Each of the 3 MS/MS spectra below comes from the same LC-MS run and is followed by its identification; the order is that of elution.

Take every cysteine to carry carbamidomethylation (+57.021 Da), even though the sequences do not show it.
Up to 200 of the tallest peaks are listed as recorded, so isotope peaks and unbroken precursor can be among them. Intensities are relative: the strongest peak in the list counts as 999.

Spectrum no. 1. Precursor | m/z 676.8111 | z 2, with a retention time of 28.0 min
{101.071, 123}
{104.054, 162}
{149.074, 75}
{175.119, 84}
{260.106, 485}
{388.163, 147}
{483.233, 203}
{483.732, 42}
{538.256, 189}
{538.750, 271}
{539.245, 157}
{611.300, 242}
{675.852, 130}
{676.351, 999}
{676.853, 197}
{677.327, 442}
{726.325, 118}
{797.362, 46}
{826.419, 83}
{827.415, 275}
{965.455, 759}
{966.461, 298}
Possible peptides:
1. MQQPAAN[+0.9840]GHGNAR, 98%
Modifications: deamidation on N7 | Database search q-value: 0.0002
Matched peaks: imm Q at 101.071; imm M at 104.054; y1+ at 175.119; b2+ at 260.106; b3+ at 388.163; y10++ at 483.233; y10++ 13C at 483.732; y11-NH3++ at 538.750; y6+ at 611.300; y7+ at 726.325; y8+ at 797.362; y10+ at 965.455; y10+ 13C at 966.461

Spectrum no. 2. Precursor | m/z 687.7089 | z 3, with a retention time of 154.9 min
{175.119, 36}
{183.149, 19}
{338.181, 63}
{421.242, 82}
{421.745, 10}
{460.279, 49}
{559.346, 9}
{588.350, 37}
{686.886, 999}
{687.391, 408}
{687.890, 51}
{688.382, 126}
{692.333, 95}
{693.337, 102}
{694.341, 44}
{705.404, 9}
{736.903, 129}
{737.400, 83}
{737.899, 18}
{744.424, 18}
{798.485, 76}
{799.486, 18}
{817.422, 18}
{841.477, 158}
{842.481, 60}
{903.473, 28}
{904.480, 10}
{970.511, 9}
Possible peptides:
1. FKLAGAPLYEEPNAVAIEK as its M+1 isotope, 90%
Modifications: none | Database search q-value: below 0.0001
Matched peaks: y8++ at 421.242; y8++ 13C at 421.745; y4+ at 460.279; y5+ at 559.346; b6+ at 588.350; y7+ at 744.424; b8+ at 798.485; b8+ 13C at 799.486; y8+ at 841.477; y8+ 13C at 842.481; y9+ at 970.511

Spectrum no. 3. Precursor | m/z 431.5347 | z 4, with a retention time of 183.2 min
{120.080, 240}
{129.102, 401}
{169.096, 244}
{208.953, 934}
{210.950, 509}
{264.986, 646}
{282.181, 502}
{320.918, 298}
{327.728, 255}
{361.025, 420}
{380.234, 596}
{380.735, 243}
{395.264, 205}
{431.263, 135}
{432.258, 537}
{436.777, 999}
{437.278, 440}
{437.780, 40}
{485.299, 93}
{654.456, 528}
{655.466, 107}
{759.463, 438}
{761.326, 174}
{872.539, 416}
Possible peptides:
1. ALHRPALLPVPALLLK as its M+1 isotope, 90%
Modifications: none | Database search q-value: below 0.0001
Matched peaks: y1-H2O+ at 129.102; int PA at 169.096; int PAL at 282.181; y6++ at 327.728; b7++ at 380.234; b7++ 13C at 380.735; int PALL at 395.264; b8++ at 436.777; b8++ 13C at 437.278; b8++ 13C2 at 437.780; b9++ at 485.299; y6+ at 654.456; b7+ at 759.463; b8+ at 872.539

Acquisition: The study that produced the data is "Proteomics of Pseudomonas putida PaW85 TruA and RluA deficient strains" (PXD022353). Material from Pseudomonas putida KT2440 was analysed. The study asks how loss of the tRNA pseudouridine synthases TruA or RluA changes the proteome of Pseudomonas putida, in relation to an elevated mutation frequency. Wild-type, truA deletion and rluA deletion strains were grown in three independent cultures each to mid-log phase and compared by label-free whole-cell proteomics. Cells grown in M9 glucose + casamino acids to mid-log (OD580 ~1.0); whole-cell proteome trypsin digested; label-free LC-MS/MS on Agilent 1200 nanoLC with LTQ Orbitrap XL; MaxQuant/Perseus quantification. Enzymatic digestion was performed using trypsin. Acquisition instrument: LTQ Orbitrap XL.